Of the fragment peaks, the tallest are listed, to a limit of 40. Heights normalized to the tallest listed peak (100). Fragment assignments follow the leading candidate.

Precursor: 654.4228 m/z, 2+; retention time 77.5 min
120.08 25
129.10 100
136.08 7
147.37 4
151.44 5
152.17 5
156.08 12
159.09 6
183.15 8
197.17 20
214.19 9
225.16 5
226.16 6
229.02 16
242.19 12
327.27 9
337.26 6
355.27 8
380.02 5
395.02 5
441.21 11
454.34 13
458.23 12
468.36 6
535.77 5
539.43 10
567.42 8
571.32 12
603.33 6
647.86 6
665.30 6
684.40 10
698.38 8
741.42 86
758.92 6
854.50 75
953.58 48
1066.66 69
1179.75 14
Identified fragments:
458.23: y4
571.32: y5 +L
684.40: y6 +L
741.42: y7 +G
854.50: y8 +L
953.58: y9 +V
1066.66: y10 +I
1179.75: y11 +I
242.19: b2 +KI
355.27: b3 +I
454.34: b4 +V
567.42: b5 +L
441.21: y4-17
225.16: b2-17
337.26: b3-18
214.19: a2
327.27: a3
539.43: a5
First choice: KIIVLGLLPRGE
Confidence: 99%
PTMs: none
Calculated monoisotopic mass: 1306.8337 Da
Error: -2.0 ppm
Intensity explained: 61%
Bonds covered: 8 of 11
Protein's organism: Homo sapiens

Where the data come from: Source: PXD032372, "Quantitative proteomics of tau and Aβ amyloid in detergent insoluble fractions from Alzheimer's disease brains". The biological source of the sample is Homo sapiens. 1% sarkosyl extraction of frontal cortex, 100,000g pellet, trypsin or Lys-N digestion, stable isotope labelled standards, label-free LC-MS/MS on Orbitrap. The sample: material: frontal cortex; clinical group: Alzheimer's disease. Protease for the digest: Lys-N. The spectra come from Orbitrap Eclipse, and fragmentation was by HCD.